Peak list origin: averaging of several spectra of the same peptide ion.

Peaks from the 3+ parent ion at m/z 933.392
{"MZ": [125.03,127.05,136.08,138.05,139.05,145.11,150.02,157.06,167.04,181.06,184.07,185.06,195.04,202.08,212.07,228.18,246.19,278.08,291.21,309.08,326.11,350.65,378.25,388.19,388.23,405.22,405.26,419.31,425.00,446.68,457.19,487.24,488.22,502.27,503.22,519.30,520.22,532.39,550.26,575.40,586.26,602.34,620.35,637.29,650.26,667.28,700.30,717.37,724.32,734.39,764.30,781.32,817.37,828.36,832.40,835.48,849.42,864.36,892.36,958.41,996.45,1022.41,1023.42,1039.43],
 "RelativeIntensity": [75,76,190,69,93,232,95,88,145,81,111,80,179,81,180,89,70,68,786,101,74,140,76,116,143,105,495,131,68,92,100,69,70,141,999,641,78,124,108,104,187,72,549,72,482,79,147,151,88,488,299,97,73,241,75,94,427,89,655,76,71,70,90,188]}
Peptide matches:
1. (+144.10)-ENDM(+15.99)NQFGNSNYNNM(+15.99)DNTNNK(+144.10) (99%)
Chemical formula: C105[13C]6H168N34[15N]2O45S2 | Explained intensity: 70% | Bonds covered: 13 of 20 | Taxon: Plasmodium falciparum
Ions assigned:
mz,ion
291.21,y1
405.26,y2
519.30,y3
620.35,y4
734.39,y5
849.42,y6
996.45,y7
388.19,b2
503.22,b3
650.26,b4
764.30,b5
892.36,b6
1039.43,b7
388.23,y2-NH3
502.27,y3-NH3
602.34,y4-H2O
717.37,y5-NH3
832.40,y6-NH3
586.26,b4-CH4SO
700.30,b5-CH4SO
828.36,b6-CH4SO
1022.41,b7-NH3
864.36,a6
184.07,int NS-H2O
202.08,int NS
136.08,Imm-Y
145.11,cleaved tag

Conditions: The sample comes from Plasmodium falciparum. MS2 fragmentation method: HCD.